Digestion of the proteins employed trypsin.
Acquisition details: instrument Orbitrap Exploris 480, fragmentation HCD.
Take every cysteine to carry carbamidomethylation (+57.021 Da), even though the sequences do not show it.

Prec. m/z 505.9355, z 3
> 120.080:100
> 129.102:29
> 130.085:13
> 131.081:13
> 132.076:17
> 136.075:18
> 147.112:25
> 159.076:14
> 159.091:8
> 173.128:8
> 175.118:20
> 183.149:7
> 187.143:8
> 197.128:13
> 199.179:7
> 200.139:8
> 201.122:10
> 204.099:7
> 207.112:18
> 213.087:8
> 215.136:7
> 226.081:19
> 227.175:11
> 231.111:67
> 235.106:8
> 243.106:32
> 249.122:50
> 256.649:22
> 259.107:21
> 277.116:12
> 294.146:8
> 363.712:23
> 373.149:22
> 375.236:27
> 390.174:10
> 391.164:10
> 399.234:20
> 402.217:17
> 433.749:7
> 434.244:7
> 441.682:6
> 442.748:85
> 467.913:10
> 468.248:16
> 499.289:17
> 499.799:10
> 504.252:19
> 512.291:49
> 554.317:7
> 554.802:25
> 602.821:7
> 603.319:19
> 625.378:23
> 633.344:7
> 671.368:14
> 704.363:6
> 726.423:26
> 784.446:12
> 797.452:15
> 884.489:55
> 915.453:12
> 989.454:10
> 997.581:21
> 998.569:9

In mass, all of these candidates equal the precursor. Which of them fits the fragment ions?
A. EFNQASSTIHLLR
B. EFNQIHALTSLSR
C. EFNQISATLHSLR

Selected: C, EFNQISATLHSLR. Series b and y, matched ions: 5 for A, 8 for B and 15 for C.

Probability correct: 99%
Identified fragments: 175.12 (y1+) | 375.24 (y3+) | 512.29 (y4+) | 256.65 (y4++) | 625.38 (y5+) | 726.42 (y6+) | 363.71 (y6++) | 797.45 (y7+) | 399.23 (y7++) | 884.49 (y8+) | 442.75 (y8++) | 997.58 (y9+) | 499.29 (y9++) | 277.12 (b2+) | 391.16 (b3+) | 433.75 (y8-H2O++) | 434.24 (y8-NH3++) | 554.32 (y10-H2O++) | 554.80 (y10-NH3++) | 259.11 (b2-H2O+) | 373.15 (b3-H2O+) | 249.12 (a2+) | 131.08 (internal SA-CO) | 159.08 (internal SA) | 173.13 (internal IS-CO) | 187.14 (internal TL-CO) | 197.13 (internal TL-H2O) | 201.12 (internal IS) | 215.14 (internal TL) | 243.11 (internal NQ) | 390.17 (internal FNQ) | 120.08 (imm(F))